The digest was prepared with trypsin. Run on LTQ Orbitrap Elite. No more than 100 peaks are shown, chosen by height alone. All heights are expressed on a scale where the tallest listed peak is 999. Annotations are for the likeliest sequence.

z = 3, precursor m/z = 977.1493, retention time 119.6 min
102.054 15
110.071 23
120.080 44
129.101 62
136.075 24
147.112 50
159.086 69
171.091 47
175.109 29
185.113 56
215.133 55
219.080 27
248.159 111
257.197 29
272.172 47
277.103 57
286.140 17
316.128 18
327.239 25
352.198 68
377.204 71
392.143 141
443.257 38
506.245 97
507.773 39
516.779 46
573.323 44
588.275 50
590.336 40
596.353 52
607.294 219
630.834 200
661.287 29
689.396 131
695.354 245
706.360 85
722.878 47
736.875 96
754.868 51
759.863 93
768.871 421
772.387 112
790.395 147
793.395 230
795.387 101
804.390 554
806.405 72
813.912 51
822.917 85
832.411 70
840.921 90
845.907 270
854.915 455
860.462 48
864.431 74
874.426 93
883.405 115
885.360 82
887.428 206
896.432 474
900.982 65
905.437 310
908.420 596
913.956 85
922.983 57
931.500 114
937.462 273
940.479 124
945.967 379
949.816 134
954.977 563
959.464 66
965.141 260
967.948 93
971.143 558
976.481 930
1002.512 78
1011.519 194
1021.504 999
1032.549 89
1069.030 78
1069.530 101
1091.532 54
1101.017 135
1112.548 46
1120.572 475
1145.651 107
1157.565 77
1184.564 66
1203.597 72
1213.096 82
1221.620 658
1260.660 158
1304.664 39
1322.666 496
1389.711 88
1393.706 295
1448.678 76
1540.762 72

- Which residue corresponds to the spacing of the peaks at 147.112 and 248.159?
  Spacing 101.047 -> threonine (T), residue mass 101.048.

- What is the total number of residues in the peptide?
  The peptide has 27 residues.

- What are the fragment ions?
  {"147.11": "y1 +K", "248.16": "y2 +T", "377.20": "y3 +E", "506.25": "y4 +E", "607.29": "y5 +T", "706.36": "y6 +V", "793.40": "y7 +S", "908.42": "y8 +D", "1021.50": "y9 +L", "1120.57": "y10 +V", "1221.62": "y11 +T", "1322.67": "y12 +T", "1393.71": "y13 +A", "257.20": "b2 +KK", "129.10": "b2 2+", "443.26": "b4 +GE", "590.34": "b5 +F", "689.40": "b6 +V", "860.46": "b8 +GN", "931.50": "b9 +A", "1032.55": "b10 +T", "516.78": "b10 2+", "573.32": "b11 2+ +L", "1260.66": "b12 +D", "630.83": "b12 2+", "1389.71": "b13 +E", "695.35": "b13 2+", "768.87": "b14 2+ +M[Oxidation]", "804.39": "b15 2+ +A", "854.92": "b16 2+ +T", "905.44": "b17 2+ +T", "954.98": "b18 2+ +V", "1011.52": "b19 2+ +L", "1069.03": "b20 2+ +D", "1112.55": "b21 2+ +S", "1203.60": "y11-H2O", "1304.66": "y12-H2O", "507.77": "b10-H2O 2+", "759.86": "b14-H2O 2+", "795.39": "b15-H2O 2+", "845.91": "b16-H2O 2+", "896.43": "b17-H2O 2+", "945.97": "b18-H2O 2+", "1002.51": "b19-H2O 2+", "971.14": "precursor-H2O 3+", "219.08": "internal M[Oxidation]A", "102.05": "E immonium", "120.08": "F immonium", "1069.53": "b20 2+ iso1"}

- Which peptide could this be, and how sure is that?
  KKGEFVGNATLDEM[Oxidation]ATTVLDSVTEETK
Conf.: confident, 99%
Other candidates: nothing close